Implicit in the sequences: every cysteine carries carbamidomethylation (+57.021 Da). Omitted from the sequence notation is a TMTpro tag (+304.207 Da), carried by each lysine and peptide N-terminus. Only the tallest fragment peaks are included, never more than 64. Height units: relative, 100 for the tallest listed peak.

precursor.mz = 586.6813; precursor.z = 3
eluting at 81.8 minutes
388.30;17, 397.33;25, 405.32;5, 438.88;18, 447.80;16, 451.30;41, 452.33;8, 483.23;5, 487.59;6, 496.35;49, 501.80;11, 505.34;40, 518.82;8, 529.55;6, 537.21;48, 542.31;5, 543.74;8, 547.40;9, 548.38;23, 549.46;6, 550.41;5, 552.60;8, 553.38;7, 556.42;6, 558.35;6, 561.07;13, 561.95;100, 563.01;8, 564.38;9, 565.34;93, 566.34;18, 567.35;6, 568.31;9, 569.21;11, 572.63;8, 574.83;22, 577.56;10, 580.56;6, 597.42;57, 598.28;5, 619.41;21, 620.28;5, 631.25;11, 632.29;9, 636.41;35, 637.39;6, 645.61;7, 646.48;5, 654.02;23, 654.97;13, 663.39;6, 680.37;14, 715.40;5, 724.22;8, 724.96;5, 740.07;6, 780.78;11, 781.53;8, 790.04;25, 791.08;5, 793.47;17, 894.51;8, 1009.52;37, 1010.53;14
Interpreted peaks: 451.30 y1, 565.34 y2, 636.41 y3, 483.23 y6²⁺, 654.02 y9²⁺, 680.37 b3, 793.47 b4, 894.51 b5, 447.80 b5²⁺, 1009.52 b6, 505.34 b6²⁺, 561.95 b7²⁺, 597.42 b8²⁺, 438.88 b5-H2O²⁺, 496.35 b6-H2O²⁺, 566.34 y2 iso1, 637.39 y3 iso1, 1010.53 b6 iso1
Likeliest peptide: FEVLTDLANK - 99%
Modifications: only the fixed ones
Molecular formula: C68[13C]14H134N14[15N]4O23
Precursor mass error: +0.0 ppm
Share of listed intensity explained: 55%
Bond coverage: 8 of 9
Precursor neutral mass: 1757.022 Da
Residues whose order the peaks leave open: E2-V3

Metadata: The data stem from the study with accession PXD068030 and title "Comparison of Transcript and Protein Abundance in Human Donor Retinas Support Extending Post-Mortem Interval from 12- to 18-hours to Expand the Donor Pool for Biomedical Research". The sample was obtained from Homo sapiens. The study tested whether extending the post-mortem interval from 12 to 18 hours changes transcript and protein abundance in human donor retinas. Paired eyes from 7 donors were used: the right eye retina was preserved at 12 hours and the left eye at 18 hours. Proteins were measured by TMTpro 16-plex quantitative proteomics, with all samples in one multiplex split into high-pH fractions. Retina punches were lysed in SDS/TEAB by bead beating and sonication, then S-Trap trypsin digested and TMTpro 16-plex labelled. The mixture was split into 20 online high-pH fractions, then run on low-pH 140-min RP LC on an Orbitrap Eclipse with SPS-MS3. Sample conditions: material: retina (macular punch inferior to fovea); mixed in multiplex: post-mortem interval 12 h and 18 h, 7 donors; fraction: high pH fraction 32% acetonitrile. The digest was prepared with trypsin. Spectra were recorded on Orbitrap Eclipse using CID fragmentation. Fragment masses are of low resolution, good to about 0.5 m/z.